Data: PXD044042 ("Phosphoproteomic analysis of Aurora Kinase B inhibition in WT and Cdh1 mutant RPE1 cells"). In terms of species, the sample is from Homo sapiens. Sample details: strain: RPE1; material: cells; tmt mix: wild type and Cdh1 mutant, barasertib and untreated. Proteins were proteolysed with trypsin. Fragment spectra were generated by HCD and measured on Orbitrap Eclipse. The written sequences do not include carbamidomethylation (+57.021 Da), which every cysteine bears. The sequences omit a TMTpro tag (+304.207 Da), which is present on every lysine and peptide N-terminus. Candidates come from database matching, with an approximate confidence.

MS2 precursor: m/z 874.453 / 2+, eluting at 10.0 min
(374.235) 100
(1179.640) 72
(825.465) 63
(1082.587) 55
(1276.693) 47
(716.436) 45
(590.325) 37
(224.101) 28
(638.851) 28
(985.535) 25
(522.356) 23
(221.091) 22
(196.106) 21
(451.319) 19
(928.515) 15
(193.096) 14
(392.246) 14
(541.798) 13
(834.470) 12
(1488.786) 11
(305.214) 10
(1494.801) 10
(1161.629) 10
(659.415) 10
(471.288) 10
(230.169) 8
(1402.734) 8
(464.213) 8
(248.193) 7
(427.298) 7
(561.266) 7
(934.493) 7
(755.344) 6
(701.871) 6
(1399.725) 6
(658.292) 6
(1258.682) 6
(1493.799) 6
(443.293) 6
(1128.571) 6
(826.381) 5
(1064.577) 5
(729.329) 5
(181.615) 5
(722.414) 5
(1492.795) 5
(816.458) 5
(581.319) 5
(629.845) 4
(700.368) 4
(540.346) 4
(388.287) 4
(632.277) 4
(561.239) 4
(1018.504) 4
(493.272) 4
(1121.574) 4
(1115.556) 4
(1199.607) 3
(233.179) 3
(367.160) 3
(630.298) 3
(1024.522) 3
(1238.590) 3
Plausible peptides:
1. S[+79.9663]PPPGPDGHAK (0.99)
Calculated monoisotopic mass: 1746.8951 Da; Cleavages seen: 9 of 10; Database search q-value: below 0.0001; Species: Homo sapiens; Stretches of unproven order: P6-D7
Ion assignments:
451.319 → y1
522.356 → y2
659.415 → y3
716.436 → y4
928.515 → y6
985.535 → y7
493.272 → y7++
1082.587 → y8
541.798 → y8++
1179.640 → y9
590.325 → y9++
1276.693 → y10
638.851 → y10++
1064.577 → y8-H2O
1161.629 → y9-H2O
581.319 → y9-H2O++
1258.682 → y10-H2O
629.845 → y10-H2O++
471.288 → b2-H3PO4
722.414 → b5-H3PO4
934.493 → b7-H3PO4
1128.571 → b9-H3PO4
1199.607 → b10-H3PO4
825.465 → prec-H3PO4++
367.160 → PGPD internal
464.213 → PPGPD internal
561.239 → PGPDGH internal
561.266 → PPPGPD internal
305.214 → whole tag